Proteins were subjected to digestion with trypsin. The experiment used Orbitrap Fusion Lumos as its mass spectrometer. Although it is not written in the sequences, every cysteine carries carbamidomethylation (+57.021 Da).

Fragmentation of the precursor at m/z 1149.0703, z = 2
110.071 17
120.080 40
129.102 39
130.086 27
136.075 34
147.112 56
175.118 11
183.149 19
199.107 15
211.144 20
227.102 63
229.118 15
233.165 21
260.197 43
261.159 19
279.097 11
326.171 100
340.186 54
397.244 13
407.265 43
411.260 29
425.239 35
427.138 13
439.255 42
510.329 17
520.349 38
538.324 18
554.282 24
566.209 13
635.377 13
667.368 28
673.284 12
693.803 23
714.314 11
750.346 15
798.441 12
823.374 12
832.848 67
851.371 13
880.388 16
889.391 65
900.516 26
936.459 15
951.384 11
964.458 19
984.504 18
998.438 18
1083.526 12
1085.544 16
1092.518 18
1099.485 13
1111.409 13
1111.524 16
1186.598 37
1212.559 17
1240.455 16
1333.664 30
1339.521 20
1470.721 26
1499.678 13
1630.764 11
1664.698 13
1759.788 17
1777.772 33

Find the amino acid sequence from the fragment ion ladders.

Precursor record: m/z 1149.0703 | charge 2+ | neutral mass 2296.126 Da.

The y ladder begins at 19.018 (water plus a proton) and is read from the C-terminus:
y1 147.112: +128.094 = K
y2 260.197: +113.085 = L/I
y3 407.265: +147.068 = F
y4 520.349: +113.084 = L/I
y5 635.377: +115.028 = D
y6 798.441: +163.064 = Y
y(n) 984.504: +186.063 = tentatively W, or A + D, or E + G, order unknown
y(n) 1085.544: +101.040 = T
y(n) 1186.598: +101.054 = T
y(n) 1333.664: +147.066 = F
y(n) 1470.721: +137.057 = H
y(n) 1630.764: +160.043 = C(+57.02)
y(n) 1759.788: +129.024 = E
MH+ exceeds the last y ion by 537.35, corresponding to a stretch of undetermined residues

For the b series, read from the N-terminus and start from a proton (1.007):
b2 211.144: +210.137 = tentatively L/I + P, order unknown
b3 340.186: +129.042 = E
b4 439.255: +99.069 = V
b5 538.324: +99.069 = V
b6 667.368: +129.044 = E
b8 964.458: +297.090 = tentatively C(+57.02) + H, order unknown
b9 1111.524: +147.066 = F
b10 1212.559: +101.035 = T
b(n) 1499.678: +287.119 = tentatively T + W, order unknown
b(n) 1777.772: +278.094 = tentatively D + Y, or F + M, or M + M(+15.99), order unknown

What the steps support is [gap 210.137]EVVECHFTT[gap 186.063]YDLFLK; they leave the rest open. L stands for leucine or isoleucine, which have the same mass.

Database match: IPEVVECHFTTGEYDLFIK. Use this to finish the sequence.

Gap 210.137 -> IP (210.137)
Gap 186.063 -> GE (186.064)
The whole peptide comes to 2296.109 Da, against 2296.126 measured.

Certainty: strong, 90%
Assignments: 326.171 is internal-PEV | 889.391 is b15^2+ | 227.102 is internal-PE | 147.112 is y1 | 340.186 is b3 | 260.197 is y2 | 407.265 is y3 | 439.255 is b4 | 120.080 is imm. F | 129.102 is y1-18 | 520.349 is y4 | 1186.598 is y10 | 425.239 is internal-PEVV | 136.075 is imm. Y | 1777.772 is b15 | 1333.664 is y11 | 411.260 is a4 | 667.368 is b6 | 130.086 is y1-17 | 1470.721 is y12 | 554.282 is internal-PEVVE | 233.165 is internal-LF-28 | 211.144 is b2 | 964.458 is b8 | 183.149 is a2 | 261.159 is internal-LF | 984.504 is y8 | 538.324 is b5 | 1092.518 is y18^2+ | 1212.559 is b10 | 110.071 is imm. H | 510.329 is a5 | 1759.788 is y14 | 1085.544 is y9 | 1111.524 is b9 | 936.459 is a8 | 229.118 is internal-EV | 199.107 is internal-PE-28 | 750.346 is b13^2+ | 1499.678 is b13 | 427.138 is internal-ECH | 635.377 is y5 | 1083.526 is a9 | 798.441 is y6 | 1630.764 is y13 | 714.314 is internal-PEVVEC | 279.097 is internal-YD